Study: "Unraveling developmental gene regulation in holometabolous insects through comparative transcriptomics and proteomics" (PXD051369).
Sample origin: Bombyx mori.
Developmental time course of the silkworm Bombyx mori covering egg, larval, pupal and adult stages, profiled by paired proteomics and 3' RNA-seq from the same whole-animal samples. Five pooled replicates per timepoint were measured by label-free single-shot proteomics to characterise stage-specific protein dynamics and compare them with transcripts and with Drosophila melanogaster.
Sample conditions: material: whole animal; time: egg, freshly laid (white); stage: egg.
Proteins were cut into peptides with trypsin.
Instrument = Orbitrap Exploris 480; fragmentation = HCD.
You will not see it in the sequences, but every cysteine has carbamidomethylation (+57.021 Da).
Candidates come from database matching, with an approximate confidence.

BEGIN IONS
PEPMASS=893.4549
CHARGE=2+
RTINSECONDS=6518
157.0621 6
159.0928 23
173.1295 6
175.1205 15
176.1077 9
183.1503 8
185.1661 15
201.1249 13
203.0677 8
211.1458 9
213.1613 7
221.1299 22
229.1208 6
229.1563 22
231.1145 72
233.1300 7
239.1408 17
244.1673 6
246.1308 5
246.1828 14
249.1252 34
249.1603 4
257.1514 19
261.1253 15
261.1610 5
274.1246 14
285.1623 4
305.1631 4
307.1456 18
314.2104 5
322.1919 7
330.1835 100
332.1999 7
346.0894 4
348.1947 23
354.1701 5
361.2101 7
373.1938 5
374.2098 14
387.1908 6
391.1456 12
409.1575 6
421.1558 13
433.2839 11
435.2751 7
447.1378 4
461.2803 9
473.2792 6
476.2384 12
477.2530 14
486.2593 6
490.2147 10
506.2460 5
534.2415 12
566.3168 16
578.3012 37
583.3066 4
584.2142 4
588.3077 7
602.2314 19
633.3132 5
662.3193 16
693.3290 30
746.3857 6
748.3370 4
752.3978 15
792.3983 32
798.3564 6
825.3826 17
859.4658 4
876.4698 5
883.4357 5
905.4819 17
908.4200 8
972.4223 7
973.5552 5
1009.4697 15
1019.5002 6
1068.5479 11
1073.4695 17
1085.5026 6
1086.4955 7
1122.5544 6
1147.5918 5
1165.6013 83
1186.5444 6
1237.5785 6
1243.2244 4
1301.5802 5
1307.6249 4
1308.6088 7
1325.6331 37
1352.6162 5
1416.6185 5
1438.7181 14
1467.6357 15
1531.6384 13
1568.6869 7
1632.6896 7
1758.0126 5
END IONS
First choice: FTVICPYIVDTGLCK
Chance of being right: 0.99
Modified residues: only the fixed ones
Molecular formula: C81H128N18O23S2
Calculated mass: 1784.8841 Da
Error: +6.2 ppm
Intensity explained: 57%
Bonds covered: 11 of 14
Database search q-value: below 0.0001
Neutral mass: 1784.895 Da
Residues whose order the peaks leave open: F1-T2, G12-L13, C14-K15
Marked peaks:
mz,ion
173.1295,internal-TV-28
185.1661,internal-VI-28
201.1249,internal-TV
213.1613,internal-VI
221.1299,a2
231.1145,b2-18
233.1300,internal-PY-28
246.1308,internal-IC-28
249.1252,b2
261.1253,internal-PY
274.1246,internal-IC
307.1456,y2
314.2104,internal-TVI
330.1835,b3-18
348.1947,b3
373.1938,internal-VIC
374.2098,internal-PYI
387.1908,internal-DTGL
421.1558,internal-CPY
433.2839,a4
461.2803,b4
473.2792,internal-PYIV
477.2530,y4
534.2415,internal-ICPY
578.3012,y5
583.3066,y10^2+
588.3077,internal-PYIVD
693.3290,y6
792.3983,y7
905.4819,y8
1068.5479,y9
1147.5918,y10-18
1165.6013,y10
1307.6249,y11-18
1308.6088,y11-17
1325.6331,y11
1438.7181,y12